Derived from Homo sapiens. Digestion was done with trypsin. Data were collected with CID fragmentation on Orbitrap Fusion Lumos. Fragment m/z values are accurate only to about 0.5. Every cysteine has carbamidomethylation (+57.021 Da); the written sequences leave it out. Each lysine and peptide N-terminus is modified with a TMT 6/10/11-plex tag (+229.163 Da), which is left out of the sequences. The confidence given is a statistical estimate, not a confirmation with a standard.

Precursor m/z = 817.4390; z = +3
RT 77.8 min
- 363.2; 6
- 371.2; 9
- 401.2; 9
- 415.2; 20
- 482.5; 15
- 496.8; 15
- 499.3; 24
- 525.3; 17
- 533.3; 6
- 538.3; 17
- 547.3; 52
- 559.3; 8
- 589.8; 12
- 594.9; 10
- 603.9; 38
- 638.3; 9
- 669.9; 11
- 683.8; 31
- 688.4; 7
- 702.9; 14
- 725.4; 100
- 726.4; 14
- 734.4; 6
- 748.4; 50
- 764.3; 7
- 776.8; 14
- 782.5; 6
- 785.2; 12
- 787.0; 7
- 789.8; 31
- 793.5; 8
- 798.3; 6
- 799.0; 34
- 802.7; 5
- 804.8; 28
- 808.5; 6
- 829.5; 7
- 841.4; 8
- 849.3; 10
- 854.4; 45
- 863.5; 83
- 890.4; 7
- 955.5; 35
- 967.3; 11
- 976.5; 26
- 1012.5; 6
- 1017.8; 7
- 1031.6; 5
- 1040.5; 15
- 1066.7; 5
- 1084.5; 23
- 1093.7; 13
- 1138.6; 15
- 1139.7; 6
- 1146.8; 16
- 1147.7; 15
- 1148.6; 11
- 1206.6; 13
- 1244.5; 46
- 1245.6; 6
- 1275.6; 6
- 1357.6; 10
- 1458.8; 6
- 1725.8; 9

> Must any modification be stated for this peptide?
No, none.

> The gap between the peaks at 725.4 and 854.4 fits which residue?
The residue matching the gap of 129.0 is glutamate (E), residue mass 129.0.

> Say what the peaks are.
371.2,y3+
499.3,y4+
725.4,y6+
363.2,y6++
854.4,y7+
955.5,y8+
1084.5,y9+
1244.5,y10+
1357.6,y11+
1458.8,y12+
829.5,b3+
415.2,b3++
496.8,b4++
1093.7,b5+
547.3,b5++
1206.6,b6+
603.9,b6++
683.8,b7++
748.4,b8++
799.0,b9++
1725.8,b10+
863.5,b10++
976.5,b12++
1040.5,b13++
1138.6,b15++
1031.6,b13-H2O++
726.4,y6+ isotope
1245.6,y10+ isotope

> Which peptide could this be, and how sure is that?
KLEYTICETEPEQPVR [very high]

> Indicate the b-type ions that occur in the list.
b3, b4, b5, b6, b7, b8, b9, b10, b12, b13 and b15.

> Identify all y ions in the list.
y3, y4, y6, y7, y8, y9, y10, y11 and y12.

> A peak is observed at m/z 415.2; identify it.
The m/z 415.2 peak is b3++, meaning the first 3 residues (KLE), charge 2+.